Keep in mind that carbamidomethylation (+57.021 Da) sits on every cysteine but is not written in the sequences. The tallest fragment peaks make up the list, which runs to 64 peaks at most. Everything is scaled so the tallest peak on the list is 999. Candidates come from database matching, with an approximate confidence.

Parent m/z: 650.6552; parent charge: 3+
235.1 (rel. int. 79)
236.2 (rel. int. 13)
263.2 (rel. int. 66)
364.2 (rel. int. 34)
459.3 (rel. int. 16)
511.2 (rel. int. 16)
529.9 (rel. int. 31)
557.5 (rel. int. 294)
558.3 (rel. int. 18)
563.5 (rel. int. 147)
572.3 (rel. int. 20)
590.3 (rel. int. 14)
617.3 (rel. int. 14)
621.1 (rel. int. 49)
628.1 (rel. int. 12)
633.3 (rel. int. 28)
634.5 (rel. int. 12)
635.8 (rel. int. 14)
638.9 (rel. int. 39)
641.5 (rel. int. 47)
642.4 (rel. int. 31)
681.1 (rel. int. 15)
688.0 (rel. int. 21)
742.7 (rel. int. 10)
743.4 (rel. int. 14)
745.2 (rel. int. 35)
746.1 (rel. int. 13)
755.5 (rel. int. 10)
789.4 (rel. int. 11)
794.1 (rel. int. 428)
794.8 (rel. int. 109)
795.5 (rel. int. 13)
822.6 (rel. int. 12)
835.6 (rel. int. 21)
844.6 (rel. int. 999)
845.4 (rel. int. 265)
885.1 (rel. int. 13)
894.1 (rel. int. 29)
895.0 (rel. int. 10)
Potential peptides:
1) YVTPDGEEEGMGIIPSKK [0.99]
Modified residues: none | Formula: C85H136N20O30S | Error: -0.7 ppm | Intensity explained: 71% | Cleavages seen: 5 of 17 | Measured neutral mass: 1948.944 Da
Annotation: 235.1 (a2), 263.2 (b2), 364.2 (b3), 557.5 (y16-H2O 3+), 563.5 (y16 3+), 572.3 (y5), 633.3 (b6), 634.5 (b6 iso1), 688.0 (y13 2+), 794.1 (y15 2+), 835.6 (y16-H2O 2+), 844.6 (y16 2+)

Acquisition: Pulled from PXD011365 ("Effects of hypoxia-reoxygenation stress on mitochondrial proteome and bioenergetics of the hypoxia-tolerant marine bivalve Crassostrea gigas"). Sampled organism(s): Magallana gigas. The sample: material: gill mitochondria; extract: phosphoprotein-enriched mitochondrial proteins. Proteins were subjected to digestion with trypsin. Fragmented by CID. The fragment scans are low resolution (about ±0.5 m/z).